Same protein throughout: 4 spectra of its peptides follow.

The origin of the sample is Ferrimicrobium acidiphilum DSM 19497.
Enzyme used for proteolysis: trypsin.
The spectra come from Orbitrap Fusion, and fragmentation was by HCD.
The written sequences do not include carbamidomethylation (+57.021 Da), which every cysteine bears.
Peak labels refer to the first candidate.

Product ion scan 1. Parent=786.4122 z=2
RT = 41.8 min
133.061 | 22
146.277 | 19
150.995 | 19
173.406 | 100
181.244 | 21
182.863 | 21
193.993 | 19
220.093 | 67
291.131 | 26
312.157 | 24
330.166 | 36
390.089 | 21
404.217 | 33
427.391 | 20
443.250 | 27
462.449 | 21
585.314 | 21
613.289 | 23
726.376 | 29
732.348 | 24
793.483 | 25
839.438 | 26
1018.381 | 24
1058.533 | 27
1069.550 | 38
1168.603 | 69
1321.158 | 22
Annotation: 1168.603 [b11] | 220.093 [y2] | 1069.550 [b10] | 330.166 [b3] | 404.217 [y4] | 443.250 [b4] | 291.131 [y3] | 312.157 [b3-H2O] | 133.061 [y1]
Ranking:
1) LDTIIEDPTAVLASN: 99%

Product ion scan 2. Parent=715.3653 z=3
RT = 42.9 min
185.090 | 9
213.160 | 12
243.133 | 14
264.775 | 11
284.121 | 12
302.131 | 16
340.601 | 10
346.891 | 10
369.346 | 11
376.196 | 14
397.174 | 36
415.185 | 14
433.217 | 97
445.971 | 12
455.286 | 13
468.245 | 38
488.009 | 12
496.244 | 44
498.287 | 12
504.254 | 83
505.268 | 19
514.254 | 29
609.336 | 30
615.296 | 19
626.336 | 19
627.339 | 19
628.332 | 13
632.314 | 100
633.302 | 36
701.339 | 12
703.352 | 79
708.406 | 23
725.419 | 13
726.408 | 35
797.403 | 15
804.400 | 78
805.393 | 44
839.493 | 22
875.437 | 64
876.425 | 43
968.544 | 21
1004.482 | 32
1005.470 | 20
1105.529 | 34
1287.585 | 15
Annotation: 632.314 [y6] | 433.217 [y4] | 504.254 [y5] | 703.352 [y7] | 804.400 [y8] | 875.437 [y9] | 496.244 [b5-H2O] | 397.174 [b4-H2O] | 726.408 [b7] | 1105.529 [y11] | 1004.482 [y10] | 514.254 [b5] | 839.493 [b8] | 968.544 [b9] | 627.339 [b6] | 415.185 [b4] | 376.196 [y3] | 243.133 [int. IE] | 455.286 [int. IVIE] | 701.339 [y14-NH3++] | 213.160 [int. VI]
Ranking:
1) Q(deam)GLDVIVIEATEATAQAGSNR: 99%

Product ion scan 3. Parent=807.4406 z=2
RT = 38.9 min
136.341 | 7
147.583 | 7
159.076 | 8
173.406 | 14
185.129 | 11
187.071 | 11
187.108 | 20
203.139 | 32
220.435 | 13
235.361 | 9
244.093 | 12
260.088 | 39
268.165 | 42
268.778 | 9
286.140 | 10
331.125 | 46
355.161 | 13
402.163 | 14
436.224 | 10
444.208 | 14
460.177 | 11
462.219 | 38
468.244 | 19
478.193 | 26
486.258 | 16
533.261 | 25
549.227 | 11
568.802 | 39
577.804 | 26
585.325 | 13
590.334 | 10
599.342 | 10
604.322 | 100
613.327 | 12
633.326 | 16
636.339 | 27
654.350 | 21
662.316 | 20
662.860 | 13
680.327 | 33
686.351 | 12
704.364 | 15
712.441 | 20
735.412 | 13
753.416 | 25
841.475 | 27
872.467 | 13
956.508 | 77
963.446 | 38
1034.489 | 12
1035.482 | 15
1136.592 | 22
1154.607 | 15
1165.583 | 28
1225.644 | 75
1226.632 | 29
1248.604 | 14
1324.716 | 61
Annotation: 604.322 [b11-H2O++] | 956.508 [b8] | 1225.644 [b11] | 1324.716 [b12] | 568.802 [b10-H2O++] | 841.475 [b7] | 577.804 [b10++] | 1136.592 [b10-H2O] | 654.350 [b12-NH3++] | 712.441 [b6] | 1154.607 [b10] | 662.860 [b12++] | 613.327 [b11++] | 185.129 [int. LA] | 599.342 [b5] | 159.076 [y2-H2O]
Ranking:
1) RLDTIIEDPTAVLAS: 99%

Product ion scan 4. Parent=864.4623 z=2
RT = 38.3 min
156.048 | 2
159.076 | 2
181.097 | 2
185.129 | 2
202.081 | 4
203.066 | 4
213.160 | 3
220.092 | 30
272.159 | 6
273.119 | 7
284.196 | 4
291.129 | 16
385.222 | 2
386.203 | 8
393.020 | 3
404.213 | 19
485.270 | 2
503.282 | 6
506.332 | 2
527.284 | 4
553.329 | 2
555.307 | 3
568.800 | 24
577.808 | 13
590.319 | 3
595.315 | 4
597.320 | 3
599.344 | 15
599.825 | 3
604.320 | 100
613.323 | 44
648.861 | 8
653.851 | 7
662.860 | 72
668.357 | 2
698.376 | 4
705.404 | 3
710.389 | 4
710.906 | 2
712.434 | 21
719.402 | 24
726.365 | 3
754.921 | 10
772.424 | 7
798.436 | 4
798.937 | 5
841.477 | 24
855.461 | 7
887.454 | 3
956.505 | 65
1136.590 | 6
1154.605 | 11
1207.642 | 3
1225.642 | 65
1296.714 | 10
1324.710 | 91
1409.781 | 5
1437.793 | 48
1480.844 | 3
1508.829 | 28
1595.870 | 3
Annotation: 604.320 [b11-H2O++] | 1324.710 [b12] | 662.860 [b12++] | 1225.642 [b11] | 956.505 [b8] | 1437.793 [b13] | 613.323 [b11++] | 220.092 [y2] | 1508.829 [b14] | 841.477 [b7] | 568.800 [b10-H2O++] | 719.402 [b13++] | 712.434 [b6] | 404.213 [y4] | 291.129 [y3] | 599.344 [b5] | 577.808 [b10++] | 1154.605 [b10] | 754.921 [b14++] | 1296.714 [a12] | 386.203 [y4-H2O] | 772.424 [y8] | 273.119 [y3-H2O] | 855.461 [p-H2O++] | 653.851 [b12-H2O++] | 272.159 [int. TAV] | 1136.590 [b10-H2O] | 503.282 [y5] | 798.937 [b15++ M+1] | 284.196 [int. AVL] | 527.284 [b9++] | 798.436 [b15++] | 710.389 [b13-H2O++] | 202.081 [y2-H2O] | 203.066 [y2-NH3] | 213.160 [int. VL] | 1595.870 [b15] | 1480.844 [a14] | 887.454 [y9] | 1207.642 [b11-H2O] | 485.270 [y5-H2O] | 385.222 [b3] | 185.129 [int. LA] | 159.076 [int. AS]
Ranking:
1) RLDTIIEDPTAVLASN: 99%

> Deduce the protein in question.
3-hydroxybutyryl-CoA dehydrogenase (fadB21, A0A0D8FYK9).

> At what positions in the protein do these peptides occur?
QGLDVIVIEATEATAQAGSNR (24-44), RLDTIIEDPTAVLAS (102-116), RLDTIIEDPTAVLASN (102-117), LDTIIEDPTAVLASN (103-117).

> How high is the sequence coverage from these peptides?
13% of the sequence (37 out of 284 residues).